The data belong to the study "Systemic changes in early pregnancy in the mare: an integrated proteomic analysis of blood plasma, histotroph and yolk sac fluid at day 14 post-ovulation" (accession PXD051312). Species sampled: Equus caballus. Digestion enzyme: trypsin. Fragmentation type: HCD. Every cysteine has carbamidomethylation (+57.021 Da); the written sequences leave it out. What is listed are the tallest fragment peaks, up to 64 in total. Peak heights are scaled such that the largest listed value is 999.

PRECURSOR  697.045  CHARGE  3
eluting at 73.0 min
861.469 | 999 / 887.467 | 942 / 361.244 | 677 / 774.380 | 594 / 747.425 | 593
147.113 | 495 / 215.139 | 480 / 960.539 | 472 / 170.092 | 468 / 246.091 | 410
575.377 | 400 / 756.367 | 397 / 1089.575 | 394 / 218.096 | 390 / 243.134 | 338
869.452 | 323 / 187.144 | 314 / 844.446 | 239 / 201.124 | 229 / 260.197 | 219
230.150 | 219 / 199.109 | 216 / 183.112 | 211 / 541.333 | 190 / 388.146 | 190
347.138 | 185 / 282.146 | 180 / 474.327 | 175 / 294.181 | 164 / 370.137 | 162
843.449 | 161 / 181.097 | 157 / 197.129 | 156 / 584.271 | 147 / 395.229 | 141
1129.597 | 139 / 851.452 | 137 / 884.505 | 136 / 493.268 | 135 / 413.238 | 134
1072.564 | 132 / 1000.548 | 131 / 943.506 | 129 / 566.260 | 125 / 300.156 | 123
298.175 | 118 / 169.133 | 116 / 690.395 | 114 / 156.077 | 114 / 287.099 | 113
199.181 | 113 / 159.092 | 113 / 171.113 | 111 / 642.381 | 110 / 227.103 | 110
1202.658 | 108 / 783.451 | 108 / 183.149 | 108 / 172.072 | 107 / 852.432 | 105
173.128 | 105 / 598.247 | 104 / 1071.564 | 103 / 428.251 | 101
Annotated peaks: 147.11: y1; 171.11: internal PT-CO; 172.07: internal NG; 181.10: internal PT-H2O; 187.14: internal TI-CO; 197.13: internal TI-H2O; 199.11: internal PT; 215.14: internal TI; 218.10: a2; 230.15: internal TK; 243.13: internal IE; 246.09: b2; 260.20: y2; 282.15: internal PTT-H2O; 287.10: internal NGD; 300.16: internal PTT; 347.14: b3; 361.24: y3; 388.15: internal NGDT; 413.24: internal PTTI; 428.25: internal TKPT; 474.33: y4; 575.38: y5; 690.40: y6; 747.43: y7; 756.37: b7-H2O; 774.38: b7; 843.45: y8-H2O; 844.45: y8-NH3; 861.47: y8; 869.45: b8-H2O; 887.47: b8; 943.51: y9-NH3; 960.54: y9; 1000.55: b9; 1071.56: y10-H2O; 1072.56: y10-NH3; 1089.58: y10; 1129.60: b10; 1202.66: y11
Peptide call: NMTKPTTIIEVNGDTITIK - firm
Elemental formula: C90H157N23O31S | Theoretical neutral mass: 2088.1137 Da | Intensity explained: 77% | Cleavages seen: 14 of 18 | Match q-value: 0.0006 | Taxon: Equus caballus | Observed mass: 2088.113 Da | Cleavage: one end was not made by the enzyme | Stretches of unproven order: N1-M2, K4-T7